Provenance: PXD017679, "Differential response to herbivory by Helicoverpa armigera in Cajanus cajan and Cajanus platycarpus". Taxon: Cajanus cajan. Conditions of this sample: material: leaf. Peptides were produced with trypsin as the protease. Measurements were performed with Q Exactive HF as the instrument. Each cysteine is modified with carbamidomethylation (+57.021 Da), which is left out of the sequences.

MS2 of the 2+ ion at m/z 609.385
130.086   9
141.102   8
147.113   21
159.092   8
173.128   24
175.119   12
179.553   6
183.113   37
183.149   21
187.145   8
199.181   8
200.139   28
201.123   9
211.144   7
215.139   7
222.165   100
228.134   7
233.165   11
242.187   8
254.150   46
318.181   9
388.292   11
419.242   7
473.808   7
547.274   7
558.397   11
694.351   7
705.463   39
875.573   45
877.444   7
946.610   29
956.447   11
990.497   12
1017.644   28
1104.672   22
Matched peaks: [(147.113, "y1"), (388.292, "y3"), (558.397, "y5"), (705.463, "y6"), (875.573, "y8"), (946.610, "y9"), (473.808, "y9++"), (1017.644, "y10"), (1104.672, "y11"), (201.123, "b2"), (130.086, "y1-NH3"), (183.113, "b2-H2O"), (254.150, "b3-H2O"), (173.128, "a2"), (242.187, "internal-LK"), (318.181, "internal-GIF")]
Putative IDs:
1. LSAAGIFGILKK [0.99]
Mods: none
Bonds covered: 8 of 11
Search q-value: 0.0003
From protein: Phosphotransferase (KK1_015867, A0A151T2X4)
Residues whose order the peaks leave open: G5-I6, G8-I9, L10-K11